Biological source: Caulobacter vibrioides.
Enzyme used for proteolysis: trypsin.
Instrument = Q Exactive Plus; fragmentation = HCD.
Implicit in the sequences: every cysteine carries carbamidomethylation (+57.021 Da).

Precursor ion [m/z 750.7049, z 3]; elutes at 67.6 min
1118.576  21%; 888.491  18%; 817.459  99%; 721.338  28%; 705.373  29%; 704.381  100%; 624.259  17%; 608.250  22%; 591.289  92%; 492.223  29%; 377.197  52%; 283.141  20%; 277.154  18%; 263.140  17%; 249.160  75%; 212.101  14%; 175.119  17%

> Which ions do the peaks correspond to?
y1 at 175.119 | int(PN) at 212.101 | a2 at 249.160 | b2 at 277.154 | int(PNA) at 283.141 | y3 at 377.197 | y4 at 492.223 | y5 at 591.289 | b5 at 608.250 | y6 at 704.381 | b6 at 721.338 | y7 at 817.459 | y8 at 888.491 | y10 at 1118.576

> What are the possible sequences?
YIDDTLPNAEETALLVDMAR 99%

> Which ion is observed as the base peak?
The peak at m/z 704.381 belongs to y6, i.e. the last 6 residues (LVDMAR), charge 1+.